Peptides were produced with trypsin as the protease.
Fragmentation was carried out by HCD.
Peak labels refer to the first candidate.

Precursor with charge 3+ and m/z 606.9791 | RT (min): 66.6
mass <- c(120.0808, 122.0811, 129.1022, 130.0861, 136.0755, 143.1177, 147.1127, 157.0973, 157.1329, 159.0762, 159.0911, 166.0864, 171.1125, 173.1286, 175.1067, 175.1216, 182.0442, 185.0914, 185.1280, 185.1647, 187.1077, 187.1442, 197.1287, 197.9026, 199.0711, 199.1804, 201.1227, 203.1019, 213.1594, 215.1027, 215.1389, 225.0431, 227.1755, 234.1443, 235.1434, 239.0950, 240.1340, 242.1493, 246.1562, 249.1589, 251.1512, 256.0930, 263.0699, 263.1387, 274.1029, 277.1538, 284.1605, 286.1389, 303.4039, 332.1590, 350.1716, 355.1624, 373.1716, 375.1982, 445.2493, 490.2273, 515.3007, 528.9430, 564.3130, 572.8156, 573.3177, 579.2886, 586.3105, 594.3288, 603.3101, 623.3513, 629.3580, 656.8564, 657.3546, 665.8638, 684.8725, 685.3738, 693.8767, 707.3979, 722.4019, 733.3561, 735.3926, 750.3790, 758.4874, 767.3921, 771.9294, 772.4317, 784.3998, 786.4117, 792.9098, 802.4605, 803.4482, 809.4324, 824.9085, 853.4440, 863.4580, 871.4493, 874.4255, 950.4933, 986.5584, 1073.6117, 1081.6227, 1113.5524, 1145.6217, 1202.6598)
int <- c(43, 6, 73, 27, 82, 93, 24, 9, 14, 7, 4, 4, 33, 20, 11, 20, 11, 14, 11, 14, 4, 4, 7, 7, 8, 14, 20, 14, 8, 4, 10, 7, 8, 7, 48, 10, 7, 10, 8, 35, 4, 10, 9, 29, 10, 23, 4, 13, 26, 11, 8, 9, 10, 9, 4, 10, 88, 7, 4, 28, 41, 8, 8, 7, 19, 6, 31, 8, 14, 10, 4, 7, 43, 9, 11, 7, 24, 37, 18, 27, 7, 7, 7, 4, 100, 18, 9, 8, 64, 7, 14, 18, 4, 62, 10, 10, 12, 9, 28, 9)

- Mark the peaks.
  120.08 (immonium F) | 143.12 (a2) | 171.11 (b2) | 175.12 (y1) | 286.14 (b3) | 445.25 (y4) | 515.30 (y9++) | 572.82 (y10++) | 629.36 (y11++) | 684.87 (y12-H2O++) | 685.37 (y12-NH3++) | 693.88 (y12++) | 735.39 (y13-CH4SO++) | 767.39 (y13++) | 792.91 (y14-CH4SO++) | 802.46 (y7) | 824.91 (y14++)

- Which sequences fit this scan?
  AVDM[+15.9949]ELDARPFLGNVR
ID confidence: confident

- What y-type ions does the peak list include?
  y1, y4, y7, y9, y10, y11, y12, y13 and y14.

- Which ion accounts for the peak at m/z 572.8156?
  For m/z 572.8156, the assignment is y10++: the last 10 residues (DARPFLGNVR), charge 2+.